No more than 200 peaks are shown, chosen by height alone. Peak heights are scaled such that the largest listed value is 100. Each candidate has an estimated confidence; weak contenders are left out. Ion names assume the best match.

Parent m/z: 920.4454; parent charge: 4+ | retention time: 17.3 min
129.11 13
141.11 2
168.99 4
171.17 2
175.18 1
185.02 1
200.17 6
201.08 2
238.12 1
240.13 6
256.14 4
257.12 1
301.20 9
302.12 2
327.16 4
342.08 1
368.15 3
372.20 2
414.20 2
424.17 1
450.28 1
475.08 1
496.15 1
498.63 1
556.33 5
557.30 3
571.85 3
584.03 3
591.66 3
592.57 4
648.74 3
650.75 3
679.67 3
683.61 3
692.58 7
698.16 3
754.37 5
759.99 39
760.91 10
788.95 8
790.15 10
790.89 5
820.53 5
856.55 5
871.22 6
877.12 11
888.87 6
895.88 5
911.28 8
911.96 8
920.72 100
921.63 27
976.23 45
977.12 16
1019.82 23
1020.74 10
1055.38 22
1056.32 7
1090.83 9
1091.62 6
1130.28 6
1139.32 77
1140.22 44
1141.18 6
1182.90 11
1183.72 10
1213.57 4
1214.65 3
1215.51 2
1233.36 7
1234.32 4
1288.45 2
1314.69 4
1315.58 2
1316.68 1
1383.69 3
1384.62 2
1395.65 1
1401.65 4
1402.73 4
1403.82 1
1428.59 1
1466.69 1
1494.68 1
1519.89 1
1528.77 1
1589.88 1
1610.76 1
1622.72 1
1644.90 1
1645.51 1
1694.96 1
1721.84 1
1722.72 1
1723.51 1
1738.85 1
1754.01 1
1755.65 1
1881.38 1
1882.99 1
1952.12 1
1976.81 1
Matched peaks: y3 = 301.20 | y4 = 372.20 | y6 = 556.33 | y17 2+ = 877.12 | y19 2+ = 976.23 | y20 2+ = 1019.82 | y21 2+ = 1055.38 | y22 2+ = 1090.83 | y23 2+ = 1139.32 | y23 3+ = 759.99 | y24 2+ = 1182.90 | y24 3+ = 788.95 | y25 2+ = 1233.36 | b2 = 200.17 | b4 = 368.15 | b11 2+ = 571.85 | b12 = 1213.57 | b13 = 1314.69 | b14 = 1401.65 | y1-H2O = 129.11 | y23-H2O 2+ = 1130.28 | b14-H2O 2+ = 692.58 | b12 isotope = 1214.65 | b13 isotope = 1315.58 | b14 isotope = 1402.73
Sequences that fit:
- AKPAAQSEEETATSPAASPTPQSAERSPSQEPSAPGK with an M+1 precursor (confidence 0.40)
Precursor neutral mass: 3677.752 Da (M+1 peak)

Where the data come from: The specimen is from Mus musculus. The sample: strain: TX1072 female embryonic stem cell line or derived clone; material: embryonic stem cell nuclear extract; extract: anti-FLAG immunoprecipitation, on-bead digest. The digesting enzyme was trypsin. Instrument: Orbitrap Fusion, HCD. Fragment tolerance: 0.5 m/z.